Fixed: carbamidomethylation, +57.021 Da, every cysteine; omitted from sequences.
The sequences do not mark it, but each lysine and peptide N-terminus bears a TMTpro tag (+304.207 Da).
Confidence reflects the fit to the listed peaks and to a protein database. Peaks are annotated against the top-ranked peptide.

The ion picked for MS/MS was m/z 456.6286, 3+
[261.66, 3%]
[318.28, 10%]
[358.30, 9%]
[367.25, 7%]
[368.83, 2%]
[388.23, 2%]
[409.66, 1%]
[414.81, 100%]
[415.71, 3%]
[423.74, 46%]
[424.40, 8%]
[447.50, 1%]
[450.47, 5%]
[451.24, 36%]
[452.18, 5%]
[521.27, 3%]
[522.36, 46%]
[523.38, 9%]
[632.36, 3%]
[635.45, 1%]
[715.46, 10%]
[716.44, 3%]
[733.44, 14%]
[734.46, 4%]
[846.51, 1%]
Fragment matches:
* 451.24 = y1 +K
* 522.36 = y2 +A
* 261.66 = y2(2+)
* 635.45 = y3 +L
* 318.28 = y3(2+)
* 368.83 = y4(2+) +T
* 632.36 = b3 +LDV
* 733.44 = b4 +T
* 367.25 = b4(2+)
* 846.51 = b5 +L
* 423.74 = b5(2+)
* 715.46 = b4-18
* 358.30 = b4-18(2+)
* 414.81 = b5-18(2+)
* 452.18 = y1 isotope
* 523.38 = y2 isotope
* 716.44 = b4-18 isotope
* 734.46 = b4 isotope
Ranking:
#1 LDVTLAK (0.80)

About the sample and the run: The sample derives from Homo sapiens. Experimental condition: strain: HEK293A; material: cells; extract: streptavidin pulldown of biotinylated proteins; multiplexed conditions: Galphaq(Q209L)-TurboID, Galphaq(wild type)-TurboID, TurboID-CaaX control. Enzymatic digestion was performed using trypsin. How were the spectra acquired? On Orbitrap Fusion, using CID. The fragment scans are low resolution (about ±0.5 m/z).